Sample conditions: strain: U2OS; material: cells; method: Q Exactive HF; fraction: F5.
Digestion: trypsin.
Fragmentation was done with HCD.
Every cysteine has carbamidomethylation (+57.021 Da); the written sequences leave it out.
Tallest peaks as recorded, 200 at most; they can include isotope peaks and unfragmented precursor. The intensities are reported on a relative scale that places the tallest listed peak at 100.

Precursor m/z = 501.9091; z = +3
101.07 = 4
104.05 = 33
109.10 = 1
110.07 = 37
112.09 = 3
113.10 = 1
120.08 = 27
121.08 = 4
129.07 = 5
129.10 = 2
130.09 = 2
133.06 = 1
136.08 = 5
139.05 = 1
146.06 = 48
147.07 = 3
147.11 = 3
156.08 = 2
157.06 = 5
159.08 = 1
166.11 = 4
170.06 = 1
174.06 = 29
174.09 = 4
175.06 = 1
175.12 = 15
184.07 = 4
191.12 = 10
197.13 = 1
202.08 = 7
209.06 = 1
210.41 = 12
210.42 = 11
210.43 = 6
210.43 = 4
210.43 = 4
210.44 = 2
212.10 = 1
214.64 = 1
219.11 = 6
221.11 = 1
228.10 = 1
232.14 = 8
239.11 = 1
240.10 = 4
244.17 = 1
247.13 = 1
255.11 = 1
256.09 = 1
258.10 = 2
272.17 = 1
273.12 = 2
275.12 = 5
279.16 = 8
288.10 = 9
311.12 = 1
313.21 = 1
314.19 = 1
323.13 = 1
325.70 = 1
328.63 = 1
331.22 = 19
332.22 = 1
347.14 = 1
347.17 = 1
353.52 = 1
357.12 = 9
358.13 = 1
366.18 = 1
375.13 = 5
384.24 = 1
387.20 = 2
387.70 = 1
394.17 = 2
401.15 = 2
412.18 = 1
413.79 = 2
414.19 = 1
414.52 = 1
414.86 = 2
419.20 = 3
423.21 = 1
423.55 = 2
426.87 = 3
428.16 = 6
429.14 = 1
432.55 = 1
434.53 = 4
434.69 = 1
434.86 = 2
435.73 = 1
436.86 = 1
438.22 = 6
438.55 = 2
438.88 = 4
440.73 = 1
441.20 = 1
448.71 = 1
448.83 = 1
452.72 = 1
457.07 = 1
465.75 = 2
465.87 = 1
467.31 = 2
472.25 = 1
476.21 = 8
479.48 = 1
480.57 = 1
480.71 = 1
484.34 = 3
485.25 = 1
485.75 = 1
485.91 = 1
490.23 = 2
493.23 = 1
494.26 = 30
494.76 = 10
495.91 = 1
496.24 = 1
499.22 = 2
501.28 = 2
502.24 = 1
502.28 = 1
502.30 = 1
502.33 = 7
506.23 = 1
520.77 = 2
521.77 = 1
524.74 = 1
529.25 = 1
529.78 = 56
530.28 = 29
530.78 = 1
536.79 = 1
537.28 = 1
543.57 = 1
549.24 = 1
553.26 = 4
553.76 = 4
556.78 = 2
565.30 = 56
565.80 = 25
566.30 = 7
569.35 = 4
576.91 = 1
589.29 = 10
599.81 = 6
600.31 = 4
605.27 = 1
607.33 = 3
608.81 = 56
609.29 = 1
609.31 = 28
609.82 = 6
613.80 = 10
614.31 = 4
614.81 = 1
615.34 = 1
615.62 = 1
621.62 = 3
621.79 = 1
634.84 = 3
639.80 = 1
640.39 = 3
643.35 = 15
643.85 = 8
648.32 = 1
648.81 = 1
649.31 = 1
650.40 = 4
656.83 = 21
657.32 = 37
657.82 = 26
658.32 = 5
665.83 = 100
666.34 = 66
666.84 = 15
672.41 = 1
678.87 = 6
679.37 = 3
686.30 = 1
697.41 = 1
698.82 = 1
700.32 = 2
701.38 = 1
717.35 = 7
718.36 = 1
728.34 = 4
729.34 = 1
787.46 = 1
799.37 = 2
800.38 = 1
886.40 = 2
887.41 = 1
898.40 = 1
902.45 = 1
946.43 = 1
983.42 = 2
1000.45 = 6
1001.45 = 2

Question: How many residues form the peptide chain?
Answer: The peptide is 13 residues long.

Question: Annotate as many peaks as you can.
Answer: 175.12 y1+ +R, 331.22 y2+ +R, 166.11 y2++, 465.75 y7++, 494.26 y8++ +G, 529.78 y9++ +A, 565.30 y10++ +A, 608.81 y11++ +S, 665.83 y12++ +N, 174.06 b1+ +(ac)-M, 288.10 b2+ +N, 375.13 b3+ +S, 313.21 y2-H2O+, 314.19 y2-NH3+, 485.25 y8-H2O++, 485.75 y8-NH3++, 520.77 y9-H2O++, 556.78 y10-NH3++, 599.81 y11-H2O++, 656.83 y12-H2O++, 657.32 y12-NH3++, 357.12 b3-H2O+, 428.16 b4-H2O+, 429.14 b4-NH3+, 146.06 a1+, 347.14 a3+, 495.91 prec-H2O+++, 496.24 prec-NH3+++, 101.07 AG-CO internal, 129.07 AG internal, 159.08 SA internal, 174.09 NS-CO internal, 184.07 NS-H2O internal, 202.08 NS internal, 255.11 NSA-H2O internal, 273.12 NSA internal, 366.18 HLD internal, 104.05 imm. M, 110.07 imm. H, 112.09 imm. R-NH3, 120.08 imm. F, 121.08 imm. F isotope, 147.07 a1+ isotope, 175.06 b1+ isotope, 332.22 y2+ isotope, 358.13 b3-H2O+ isotope, 494.76 y8++ isotope, 530.28 y9++ isotope, 530.78 y9++ 2nd isotope, 565.80 y10++ isotope, 566.30 y10++ 2nd isotope, 600.31 y11-H2O++ isotope, 609.31 y11++ isotope, 609.82 y11++ 2nd isotope, 657.82 y12-NH3++ isotope, 658.32 y12-NH3++ 2nd isotope, 666.34 y12++ isotope, 666.84 y12++ 2nd isotope

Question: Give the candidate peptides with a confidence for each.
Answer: (ac)-MNSAAGFSHLDRR
Certainty: 99%
Other possibilities: none

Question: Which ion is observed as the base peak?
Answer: Peak m/z 665.83 -> y12++: the last 12 residues (NSAAGFSHLDRR), charge 2+.

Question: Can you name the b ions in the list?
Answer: b1, b2 and b3.

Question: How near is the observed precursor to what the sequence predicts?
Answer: The deviation from the calculated m/z of 501.9089 is +0.4 ppm.